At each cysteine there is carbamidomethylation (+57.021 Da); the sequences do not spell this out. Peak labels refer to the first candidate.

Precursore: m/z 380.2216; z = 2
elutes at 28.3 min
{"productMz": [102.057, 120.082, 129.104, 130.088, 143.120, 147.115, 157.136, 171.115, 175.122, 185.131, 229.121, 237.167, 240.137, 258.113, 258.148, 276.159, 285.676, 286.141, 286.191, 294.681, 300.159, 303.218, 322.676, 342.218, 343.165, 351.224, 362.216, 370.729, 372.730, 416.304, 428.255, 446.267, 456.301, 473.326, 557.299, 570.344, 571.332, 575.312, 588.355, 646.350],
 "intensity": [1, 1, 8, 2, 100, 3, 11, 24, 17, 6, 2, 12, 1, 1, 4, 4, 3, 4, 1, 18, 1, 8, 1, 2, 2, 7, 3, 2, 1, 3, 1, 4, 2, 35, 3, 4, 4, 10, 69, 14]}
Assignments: 102.057 (imm. E); 129.104 (y1-H2O); 130.088 (y1-NH3); 147.115 (y1); 157.136 (a2); 185.131 (b2); 258.148 (y2-H2O); 276.159 (y2); 428.255 (y4-H2O); 446.267 (y4); 557.299 (y5-H2O); 575.312 (y5); 646.350 (y6)
Top hit: LAEGIEK
Match confidence: 95%
Also possible: LAEIGEK - 5%
Monoisotopic mass: 758.4174 Da
Backbone bonds with an ion: 5 of 6
Precursor neutral mass: 758.429 Da
Order taken from the database: G4-I5

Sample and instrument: Experimental condition: material: bacterial cells; medium: meat simulation medium; time: exponential growth phase. The proteins were cleaved with trypsin. Spectra were acquired by HCD fragmentation; the instrument was Q Exactive HF-X.